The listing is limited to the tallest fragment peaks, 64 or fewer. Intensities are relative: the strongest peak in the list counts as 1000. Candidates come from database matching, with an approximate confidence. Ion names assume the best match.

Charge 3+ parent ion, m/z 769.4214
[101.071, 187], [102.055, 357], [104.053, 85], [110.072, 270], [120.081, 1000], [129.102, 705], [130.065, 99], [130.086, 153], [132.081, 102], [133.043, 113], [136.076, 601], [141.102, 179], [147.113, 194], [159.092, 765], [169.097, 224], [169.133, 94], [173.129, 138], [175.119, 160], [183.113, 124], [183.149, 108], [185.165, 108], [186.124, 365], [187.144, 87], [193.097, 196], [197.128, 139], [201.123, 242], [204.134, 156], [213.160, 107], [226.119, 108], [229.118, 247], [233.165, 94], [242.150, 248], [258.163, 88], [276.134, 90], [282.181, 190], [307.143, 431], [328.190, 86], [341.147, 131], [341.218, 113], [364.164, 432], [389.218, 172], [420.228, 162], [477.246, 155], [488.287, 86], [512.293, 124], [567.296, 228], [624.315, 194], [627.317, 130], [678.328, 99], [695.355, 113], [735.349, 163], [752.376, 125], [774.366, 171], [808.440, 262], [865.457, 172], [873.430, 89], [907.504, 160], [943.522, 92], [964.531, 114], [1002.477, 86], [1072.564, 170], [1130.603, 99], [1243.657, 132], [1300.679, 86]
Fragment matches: 147.113 (y1); 307.143 (y2); 420.228 (y3); 567.296 (y4); 695.355 (y5); 808.440 (y6); 907.504 (y7); 943.522 (b8); 1072.564 (b9); 1300.679 (b11); 129.102 (y1-H2O); 130.086 (y1-NH3); 678.328 (y5-NH3); 282.181 (b2-NH3); 141.102 (b2-H2O++); 341.218 (int. VLQ); 389.218 (int. LQF); 488.287 (int. VLQF); 101.071 (immonium Q); 102.055 (immonium E); 120.081 (immonium F); 133.043 (immonium C(cam))
Call: (cam)-IKPLGFTEEVEVVLQFIC(cam)K [uncertain, 55%]; IK(cam)PLGFTEEVEVVLQFIC(cam)K [outside chance, 15%]

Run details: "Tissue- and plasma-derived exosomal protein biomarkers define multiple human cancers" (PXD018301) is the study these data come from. Species listed for the study: Homo sapiens and Mus musculus. Sample conditions: strain: Pan02 (pancreatic cancer cell line); material: exosomes from cell culture supernatant; extract: sequential ultracentrifugation, tryptic digest. The sample was digested using trypsin. Fragmentation was done with HCD.